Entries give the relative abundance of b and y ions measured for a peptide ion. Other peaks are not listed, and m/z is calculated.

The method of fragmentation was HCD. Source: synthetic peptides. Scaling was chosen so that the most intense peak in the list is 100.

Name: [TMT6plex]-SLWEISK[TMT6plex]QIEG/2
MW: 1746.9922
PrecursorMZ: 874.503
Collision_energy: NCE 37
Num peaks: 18
317.202 59 b1
430.286 55 b2
616.366 35 b3
651.895 46 b7^2
715.924 98 b8^2
745.408 100 b4
772.466 40 b9^2
803.482 21 y5
836.987 42 b10^2
858.492 47 b5
890.514 59 y6
945.524 24 b6
1003.599 33 y7
1132.641 31 y8
1302.782 2 b7
1318.720 29 y9
1430.841 2 b8
1431.804 13 y10

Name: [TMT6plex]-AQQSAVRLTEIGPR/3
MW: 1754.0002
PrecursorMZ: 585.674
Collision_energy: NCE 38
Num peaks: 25
175.119 27 y1
272.172 7 y2
301.207 17 b1
329.193 17 y3
429.266 17 b2
442.277 70 y4
485.785 23 b7^2
520.814 3 y9^2
542.327 3 b8^2
556.333 7 y10^2
557.324 17 b3
571.320 33 y5
592.851 10 b9^2
599.849 7 y11^2
644.357 20 b4
657.372 100 b10^2
663.878 7 y12^2
672.367 27 y6
713.914 17 b11^2
715.394 30 b5
727.907 13 y13^2
742.425 40 b12^2
785.452 27 y7
790.952 13 b13^2
814.462 10 b6

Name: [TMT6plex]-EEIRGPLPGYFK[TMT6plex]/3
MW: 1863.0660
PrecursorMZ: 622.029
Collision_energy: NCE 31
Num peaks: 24
343.707 2 y3^2
359.213 13 b1
376.276 22 y1
379.224 33 b4^2
407.735 16 b5^2
420.744 63 y5^2
456.261 3 b6^2
488.255 43 b2
512.803 27 b7^2
523.344 29 y2
561.329 5 b8^2
632.374 4 y9^2
671.372 11 b10^2
686.407 15 y3
688.916 82 y10^2
743.429 28 y4
744.906 11 b11^2
753.438 22 y11^2
757.441 5 b4
840.482 100 y5
953.566 5 y6
1024.599 12 b7
1050.619 9 y7
1107.640 16 y8